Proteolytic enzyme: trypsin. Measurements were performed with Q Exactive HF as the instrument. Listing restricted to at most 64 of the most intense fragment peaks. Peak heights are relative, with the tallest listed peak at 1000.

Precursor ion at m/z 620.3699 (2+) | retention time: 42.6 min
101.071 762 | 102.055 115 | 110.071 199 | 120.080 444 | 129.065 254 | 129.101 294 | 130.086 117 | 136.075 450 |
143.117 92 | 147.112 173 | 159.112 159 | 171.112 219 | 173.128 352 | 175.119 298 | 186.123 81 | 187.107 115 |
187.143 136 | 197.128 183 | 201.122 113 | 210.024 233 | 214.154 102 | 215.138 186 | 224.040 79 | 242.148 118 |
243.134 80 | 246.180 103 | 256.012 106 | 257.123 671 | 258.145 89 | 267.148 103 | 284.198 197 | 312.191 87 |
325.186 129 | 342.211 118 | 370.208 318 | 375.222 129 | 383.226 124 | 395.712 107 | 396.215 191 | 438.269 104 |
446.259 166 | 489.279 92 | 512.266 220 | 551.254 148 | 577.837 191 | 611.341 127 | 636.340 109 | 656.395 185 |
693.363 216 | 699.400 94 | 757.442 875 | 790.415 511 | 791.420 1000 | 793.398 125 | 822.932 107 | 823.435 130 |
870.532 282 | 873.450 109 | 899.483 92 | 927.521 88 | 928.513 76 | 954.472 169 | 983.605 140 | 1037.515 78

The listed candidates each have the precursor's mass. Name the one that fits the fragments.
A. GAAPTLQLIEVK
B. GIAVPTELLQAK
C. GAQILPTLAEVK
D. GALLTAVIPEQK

Candidate C. Count the b and y ions that match: 4 for A, 4 for B, 10 for C and 3 for D.

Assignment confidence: near certain, 99%
Marked peaks: 101.07 a2, 102.06 immonium E, 129.07 b2, 129.10 y1-18, 130.09 y1-17, 147.11 y1, 246.18 y2, 257.12 b3, 312.19 internal LPT, 342.21 a4, 370.21 b4, 375.22 y3, 383.23 internal PTLA, 446.26 y4, 512.27 internal PTLAE, 611.34 internal PTLAEV, 757.44 y7, 870.53 y8, 983.61 y9